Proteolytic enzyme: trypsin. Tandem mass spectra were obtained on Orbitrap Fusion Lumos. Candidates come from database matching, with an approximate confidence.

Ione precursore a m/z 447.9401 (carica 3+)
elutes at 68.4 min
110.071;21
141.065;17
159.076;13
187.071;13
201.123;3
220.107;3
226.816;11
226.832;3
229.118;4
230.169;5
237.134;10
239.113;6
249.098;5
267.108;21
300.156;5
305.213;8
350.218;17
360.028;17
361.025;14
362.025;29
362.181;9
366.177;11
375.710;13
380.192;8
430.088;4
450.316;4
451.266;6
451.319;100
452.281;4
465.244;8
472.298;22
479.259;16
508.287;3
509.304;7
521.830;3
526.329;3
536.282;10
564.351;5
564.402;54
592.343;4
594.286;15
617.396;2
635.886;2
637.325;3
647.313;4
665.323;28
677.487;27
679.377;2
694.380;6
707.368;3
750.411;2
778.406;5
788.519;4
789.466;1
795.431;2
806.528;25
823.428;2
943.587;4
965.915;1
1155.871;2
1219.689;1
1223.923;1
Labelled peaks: 451.32 y1, 564.40 y2, 677.49 y3, 806.53 y4, 943.59 y5, 472.30 y5(2+), 521.83 y6(2+), 635.89 y8(2+), 187.07 b2, 300.16 b3, 536.28 b5, 665.32 b6, 778.41 b7, 788.52 y4-18, 647.31 b6-18, 159.08 a2, 508.29 a5, 637.33 a6, 750.41 a7, 201.12 DL-28 internal, 229.12 DL internal, 237.13 VH internal, 239.11 HE-28 internal, 249.10 HE-18 internal, 267.11 HE internal, 350.22 LVH internal, 362.18 HEI-18 internal, 366.18 VHE internal, 380.19 HEI internal, 465.24 DLVH internal, 479.26 LVHE internal, 110.07 H immonium, 305.21 cleaved tag
Best candidate: ADLVHEILK(+304.21)
Conf.: 0.99
Next best: none found
Modified residues: a TMTpro tag on K9
Molecular formula: C55[13C]7H105N13[15N]2O17
Mass error: -0.3 ppm
Matched intensity: 72%
Backbone bonds with an ion: 8 of 8
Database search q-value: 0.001
Observed mass: 1340.798 Da
Order taken from the database: none